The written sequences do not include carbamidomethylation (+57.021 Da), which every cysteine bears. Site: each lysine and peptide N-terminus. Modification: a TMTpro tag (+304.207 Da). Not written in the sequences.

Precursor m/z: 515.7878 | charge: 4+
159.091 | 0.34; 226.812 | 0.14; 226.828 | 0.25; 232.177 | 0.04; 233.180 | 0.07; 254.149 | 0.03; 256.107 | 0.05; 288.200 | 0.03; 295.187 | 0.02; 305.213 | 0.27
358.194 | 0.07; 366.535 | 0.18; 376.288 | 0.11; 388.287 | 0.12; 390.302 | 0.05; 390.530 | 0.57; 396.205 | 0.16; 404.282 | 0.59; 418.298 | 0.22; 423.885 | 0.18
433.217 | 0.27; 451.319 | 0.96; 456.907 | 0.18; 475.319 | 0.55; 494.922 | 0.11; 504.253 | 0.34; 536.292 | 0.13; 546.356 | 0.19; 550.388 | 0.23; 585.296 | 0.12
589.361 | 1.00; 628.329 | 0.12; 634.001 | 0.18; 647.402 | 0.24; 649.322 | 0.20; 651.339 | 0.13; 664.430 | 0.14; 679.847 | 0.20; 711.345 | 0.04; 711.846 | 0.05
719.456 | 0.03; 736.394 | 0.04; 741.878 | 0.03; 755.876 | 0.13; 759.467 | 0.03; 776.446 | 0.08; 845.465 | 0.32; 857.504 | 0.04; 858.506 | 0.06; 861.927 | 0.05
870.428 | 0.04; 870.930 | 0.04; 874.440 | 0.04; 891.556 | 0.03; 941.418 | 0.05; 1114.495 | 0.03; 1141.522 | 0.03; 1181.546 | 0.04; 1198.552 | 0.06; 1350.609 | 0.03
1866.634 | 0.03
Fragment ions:
m/z 451.319: y1+ +K
m/z 550.388: y2+ +V
m/z 664.430: y3+ +N
m/z 891.556: y5+ +QV
m/z 651.339: y9++
m/z 679.847: y10++ +G
m/z 736.394: y11++ +L
m/z 404.282: b1+ +V
m/z 475.319: b2+ +A
m/z 589.361: b3+ +N
m/z 759.467: b5+ +LG
m/z 647.402: y3-NH3+
m/z 376.288: a1+
m/z 305.213: whole tag
Best match: VANLGSLGDQVNVK plus a calcium ion in place of two protons (+37.947 Da), site not determined, 0.90
Measured neutral mass: 2059.122 Da

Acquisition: Protease for the digest: trypsin. MS instrument: Orbitrap Fusion Lumos.